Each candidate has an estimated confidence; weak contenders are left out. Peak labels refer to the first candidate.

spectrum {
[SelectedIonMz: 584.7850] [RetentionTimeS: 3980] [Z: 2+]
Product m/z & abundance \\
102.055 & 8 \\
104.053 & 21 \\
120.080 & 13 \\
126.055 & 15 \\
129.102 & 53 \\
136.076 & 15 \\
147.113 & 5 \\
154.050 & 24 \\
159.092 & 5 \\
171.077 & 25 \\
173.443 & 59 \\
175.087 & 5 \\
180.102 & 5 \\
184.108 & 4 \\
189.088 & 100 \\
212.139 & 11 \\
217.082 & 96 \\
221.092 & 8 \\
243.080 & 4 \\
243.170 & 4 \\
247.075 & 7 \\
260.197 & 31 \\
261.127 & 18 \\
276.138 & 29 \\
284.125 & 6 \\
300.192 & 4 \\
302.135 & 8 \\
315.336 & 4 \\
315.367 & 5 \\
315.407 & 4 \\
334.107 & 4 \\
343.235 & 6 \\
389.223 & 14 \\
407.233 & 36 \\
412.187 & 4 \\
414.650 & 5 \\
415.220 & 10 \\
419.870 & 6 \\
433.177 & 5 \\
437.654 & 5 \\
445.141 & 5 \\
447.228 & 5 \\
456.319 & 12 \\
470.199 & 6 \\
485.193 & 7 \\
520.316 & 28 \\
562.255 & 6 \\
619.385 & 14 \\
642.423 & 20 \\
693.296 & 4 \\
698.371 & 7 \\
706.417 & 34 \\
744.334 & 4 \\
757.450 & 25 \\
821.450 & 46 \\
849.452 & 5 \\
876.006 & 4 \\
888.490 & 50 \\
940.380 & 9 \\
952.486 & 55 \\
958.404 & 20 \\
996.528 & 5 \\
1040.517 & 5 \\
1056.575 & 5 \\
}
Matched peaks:
- 260.197: y(2)
- 407.233: y(3)
- 520.316: y(4)
- 619.385: y(5)
- 706.417: y(6)
- 821.450: y(7)
- 952.486: y(8)
- 217.082: b(2)
- 243.170: y(2)-NH3
- 343.235: y(3)-CH4SO
- 389.223: y(3)-H2O
- 456.319: y(4)-CH4SO
- 642.423: y(6)-CH4SO
- 757.450: y(7)-CH4SO
- 888.490: y(8)-CH4SO
- 445.141: b(4)-H2O
- 189.088: a(2)
- 247.075: internal MD
- 261.127: internal LM(+15.99)
- 276.138: internal M(+15.99)K
- 284.125: internal DSV-H2O
- 300.192: internal SVL
- 302.135: internal DSV
- 334.107: internal MDS
- 415.220: internal DSVL
- 433.177: internal MDSV
- 447.228: internal SVLM(+15.99)
- 102.055: E immonium
- 104.053: M immonium
Suggested sequence: SEMDSVLM(+15.99)KI
Posterior probability: 0.99
Modified residues: oxidation on M8
Formula: C48H85N11O18S2
Precursor mass error: +3.3 ppm
Cleavages seen: 7 of 9
Protein's organism: Homo sapiens
Precursor neutral mass: 1167.555 Da
Stretches of unproven order: S1-E2, K9-I10

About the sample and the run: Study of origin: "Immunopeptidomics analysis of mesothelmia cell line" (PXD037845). Species of origin: Homo sapiens. The peptides went into the measurement without being digested by a protease. Acquisition was done on Orbitrap Fusion.